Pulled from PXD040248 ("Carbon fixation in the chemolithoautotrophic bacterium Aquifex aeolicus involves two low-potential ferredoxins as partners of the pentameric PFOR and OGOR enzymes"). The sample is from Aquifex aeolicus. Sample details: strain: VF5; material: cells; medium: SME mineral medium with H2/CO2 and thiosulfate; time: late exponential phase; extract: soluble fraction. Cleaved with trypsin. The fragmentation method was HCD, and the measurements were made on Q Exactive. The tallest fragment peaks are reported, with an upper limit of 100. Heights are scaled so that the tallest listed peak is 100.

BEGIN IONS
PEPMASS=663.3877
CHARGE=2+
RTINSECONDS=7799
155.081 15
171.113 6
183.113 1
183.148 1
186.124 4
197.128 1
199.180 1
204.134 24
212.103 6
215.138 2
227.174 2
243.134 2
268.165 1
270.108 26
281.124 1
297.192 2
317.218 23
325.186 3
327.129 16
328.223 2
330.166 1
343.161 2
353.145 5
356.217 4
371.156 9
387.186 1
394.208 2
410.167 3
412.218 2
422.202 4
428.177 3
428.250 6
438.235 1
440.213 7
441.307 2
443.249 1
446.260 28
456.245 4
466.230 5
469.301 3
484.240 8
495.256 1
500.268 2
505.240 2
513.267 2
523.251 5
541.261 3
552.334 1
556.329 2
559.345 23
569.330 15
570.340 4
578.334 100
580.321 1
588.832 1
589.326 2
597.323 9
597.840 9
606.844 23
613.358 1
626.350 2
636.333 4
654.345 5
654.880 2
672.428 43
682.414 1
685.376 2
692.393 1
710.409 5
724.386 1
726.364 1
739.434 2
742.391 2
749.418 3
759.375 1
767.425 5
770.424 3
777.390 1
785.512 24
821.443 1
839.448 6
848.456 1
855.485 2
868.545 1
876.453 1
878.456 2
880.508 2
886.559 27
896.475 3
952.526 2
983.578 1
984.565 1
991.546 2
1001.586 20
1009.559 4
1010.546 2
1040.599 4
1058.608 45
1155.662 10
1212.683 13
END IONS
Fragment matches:
* 155.081 = internal GP
* 171.113 = b2
* 186.124 = y2-H2O
* 197.128 = internal TI-H2O
* 199.180 = internal IL-CO
* 204.134 = y2
* 212.103 = internal GPG
* 215.138 = internal TI
* 227.174 = internal IL
* 243.134 = internal IE
* 268.165 = b3
* 270.108 = internal PGD
* 297.192 = a4
* 317.218 = y3
* 325.186 = b4
* 327.129 = internal GPGD
* 328.223 = internal TIL
* 330.166 = internal DTI
* 356.217 = internal LIE
* 371.156 = internal PGDT
* 387.186 = internal GDTI
* 412.218 = a5
* 422.202 = b5-H2O
* 428.250 = y4-H2O
* 440.213 = b5
* 441.307 = internal TILI
* 443.249 = internal DTIL
* 446.260 = y4
* 469.301 = internal ILIE
* 484.240 = internal PGDTI
* 513.267 = a6
* 523.251 = b6-H2O
* 541.261 = b6
* 559.345 = y5
* 569.330 = y11-H2O++
* 578.334 = y11++
* 597.323 = internal PGDTIL
* 597.840 = y12-H2O++
* 606.844 = y12++
* 626.350 = a7
* 636.333 = b7-H2O
* 654.345 = b7
* 672.428 = y6
* 739.434 = a8
* 749.418 = b8-H2O
* 767.425 = b8
* 785.512 = y7
* 868.545 = y8-H2O
* 880.508 = b9
* 886.559 = y8
* 983.578 = y9-H2O
* 984.565 = y9-NH3
* 991.546 = b10-H2O
* 1001.586 = y9
* 1009.559 = b10
* 1040.599 = y10-H2O
* 1058.608 = y10
* 1155.662 = y11
* 1212.683 = y12
Call: LGPGDTILIELGK
ID confidence: very strong, 99%
Mods: none
Matched intensity: 88%
Backbone bonds with an ion: 11 of 12
Source protein: Glutamate synthase [NADPH] large chain (gltB, O67512)
Protein positions: 381-393
Residues the ladder does not order: G12-K13